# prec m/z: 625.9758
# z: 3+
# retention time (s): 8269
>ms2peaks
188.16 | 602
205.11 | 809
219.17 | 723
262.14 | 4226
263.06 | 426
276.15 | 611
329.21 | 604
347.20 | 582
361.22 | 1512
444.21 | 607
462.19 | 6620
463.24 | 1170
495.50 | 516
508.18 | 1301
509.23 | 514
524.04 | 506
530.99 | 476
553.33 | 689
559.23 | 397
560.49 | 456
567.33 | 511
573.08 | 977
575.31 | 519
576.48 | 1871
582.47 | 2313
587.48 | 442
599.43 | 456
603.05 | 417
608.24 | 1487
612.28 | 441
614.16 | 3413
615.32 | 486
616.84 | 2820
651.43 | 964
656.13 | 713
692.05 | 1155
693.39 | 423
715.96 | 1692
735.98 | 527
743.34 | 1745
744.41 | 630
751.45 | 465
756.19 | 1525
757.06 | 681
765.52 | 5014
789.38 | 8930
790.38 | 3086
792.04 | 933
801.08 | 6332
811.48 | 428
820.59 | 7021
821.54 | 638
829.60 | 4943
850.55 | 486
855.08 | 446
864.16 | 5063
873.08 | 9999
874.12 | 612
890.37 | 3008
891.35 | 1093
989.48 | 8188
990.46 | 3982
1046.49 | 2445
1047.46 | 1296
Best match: SMEEAINERIQEVAGSL (0.99)
Formula: C77H130N22O30S; Calculated mass: 1874.9044 Da; Share of listed intensity explained: 34%; Organism: Homo sapiens; Neutral mass: 1874.906 Da
Fragment annotation:
b16^2 873.08
b15-H2O^2 or y15-H2O^2 820.59
b14^2 801.08
b16-H2O^2 864.16
y15^2 or b15^2 829.60
b12^2 715.96
y11^2 608.24
b11^2 651.43
b14-H2O^2 792.04
y3 276.15
y4-H2O 329.21
y4 347.20
y6 575.31
b9^2 530.99
b10^2 587.48

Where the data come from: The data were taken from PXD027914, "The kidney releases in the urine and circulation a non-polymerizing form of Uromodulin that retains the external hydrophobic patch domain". The sample is from Homo sapiens. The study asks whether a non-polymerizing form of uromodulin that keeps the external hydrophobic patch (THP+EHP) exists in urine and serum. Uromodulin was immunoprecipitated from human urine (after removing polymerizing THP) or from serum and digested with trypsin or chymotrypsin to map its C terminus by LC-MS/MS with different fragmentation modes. The sample: method: Orbitrap Fusion Lumos, chymotrypsin digest, CID. The proteins underwent chymotrypsin digestion. Fragmentation was carried out by CID. Fragment m/z values are accurate only to about 0.5.